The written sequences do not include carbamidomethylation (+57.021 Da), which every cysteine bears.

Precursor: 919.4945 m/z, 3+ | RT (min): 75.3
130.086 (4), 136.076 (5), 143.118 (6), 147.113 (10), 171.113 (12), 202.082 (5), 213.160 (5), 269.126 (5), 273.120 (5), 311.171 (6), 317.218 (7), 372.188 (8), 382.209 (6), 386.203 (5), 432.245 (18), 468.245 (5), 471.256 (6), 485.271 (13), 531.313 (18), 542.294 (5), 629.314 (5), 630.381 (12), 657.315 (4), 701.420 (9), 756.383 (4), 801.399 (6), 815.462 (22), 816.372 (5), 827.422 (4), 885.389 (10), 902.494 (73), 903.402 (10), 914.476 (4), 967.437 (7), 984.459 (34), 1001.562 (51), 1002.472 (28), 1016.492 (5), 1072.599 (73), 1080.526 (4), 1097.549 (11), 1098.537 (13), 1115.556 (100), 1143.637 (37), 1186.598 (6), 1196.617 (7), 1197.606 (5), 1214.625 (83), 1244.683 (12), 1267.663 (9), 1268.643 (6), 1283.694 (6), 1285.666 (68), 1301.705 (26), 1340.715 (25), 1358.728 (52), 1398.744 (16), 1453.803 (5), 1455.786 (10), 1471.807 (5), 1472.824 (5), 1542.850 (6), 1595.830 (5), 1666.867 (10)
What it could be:
  VASNLTDDSVIVALGGTAAVSNAVVDAVK (confidence 99%)
Elemental formula: C118H202N32O43
Calculated mass: 2755.4604 Da
Precursor mass error: +0.5 ppm
Explained intensity: 91%
Neutral mass: 2755.462 Da
Cleavage: one end was not made by the enzyme
Annotated peaks: 130.086 [y1-NH3], 143.118 [a2], 147.113 [y1], 171.113 [b2], 202.082 [internal SN], 213.160 [internal VI], 273.120 [internal ASN], 317.218 [y3], 372.188 [b4], 386.203 [internal ASNL], 432.245 [y4], 468.245 [b5-NH3], 485.271 [b5], 531.313 [y5], 630.381 [y6], 701.420 [y7], 815.462 [y8], 816.372 [b8], 885.389 [b9-H2O], 902.494 [y9], 903.402 [b9], 984.459 [b10-H2O], 1001.562 [y10], 1002.472 [b10], 1072.599 [y11], 1097.549 [b11-H2O], 1098.537 [b11-NH3], 1115.556 [b11], 1143.637 [y12], 1196.617 [b12-H2O], 1197.606 [b12-NH3], 1214.625 [b12], 1244.683 [y13], 1267.663 [b13-H2O], 1268.643 [b13-NH3], 1283.694 [y14-H2O], 1285.666 [b13], 1301.705 [y14], 1340.715 [y15-H2O], 1358.728 [y15], 1398.744 [b14], 1453.803 [y16-H2O], 1471.807 [y16], 1542.850 [y17], 1595.830 [b17-H2O], 1666.867 [b18-H2O]

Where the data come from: Proteins were digested with trypsin. The instrument in this experiment was Orbitrap Exploris 480.